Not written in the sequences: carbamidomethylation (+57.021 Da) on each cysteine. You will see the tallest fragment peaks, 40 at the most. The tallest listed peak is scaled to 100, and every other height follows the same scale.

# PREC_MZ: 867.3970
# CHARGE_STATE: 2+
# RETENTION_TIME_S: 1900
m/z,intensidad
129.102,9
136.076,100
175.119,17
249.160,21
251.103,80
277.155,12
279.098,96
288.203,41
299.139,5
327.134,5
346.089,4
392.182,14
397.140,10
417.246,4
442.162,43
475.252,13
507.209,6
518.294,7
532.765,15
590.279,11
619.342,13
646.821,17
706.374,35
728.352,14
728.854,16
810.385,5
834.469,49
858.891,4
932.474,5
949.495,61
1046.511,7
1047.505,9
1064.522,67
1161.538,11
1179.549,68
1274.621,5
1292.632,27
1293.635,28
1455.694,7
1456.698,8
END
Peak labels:
175.119	y1
288.203	y2
417.246	y3
518.294	y4
619.342	y5
706.374	y6
834.469	y7
949.495	y8
475.252	y8^2
1064.522	y9
532.765	y9^2
1179.549	y10
590.279	y10^2
1292.632	y11
646.821	y11^2
1455.694	y12
728.352	y12^2
279.098	b2
442.162	b3
932.474	y8-17
1046.511	y9-18
1047.505	y9-17
1161.538	y10-18
1274.621	y11-18
251.103	a2
858.891	precursor-17^2
249.160	internal YL-28
277.155	internal YL
299.139	internal YY-28
327.134	internal YY
346.089	internal DN(deam)D
392.182	internal YLD
507.209	internal YLDN(deam)
136.076	imm Y
728.854	y12^2+i
1293.635	y11+i
1456.698	y12+i
Possible identities:
#1 DYYLDN(deam)DKSTTEIR: very high, 99%
Theoretical neutral mass: 1732.7792 Da | Intensity explained: 97% | Bond coverage: 12 of 13 | Measured neutral mass: 1732.779 Da | Residues the ladder does not order: D1-Y2

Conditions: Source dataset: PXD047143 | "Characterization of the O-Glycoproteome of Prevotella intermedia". The specimen is from Prevotella intermedia ATCC 25611 = DSM 20706. Sample details: strain: ATCC 25611. Digestion enzyme: trypsin. The data come from Orbitrap Fusion Lumos.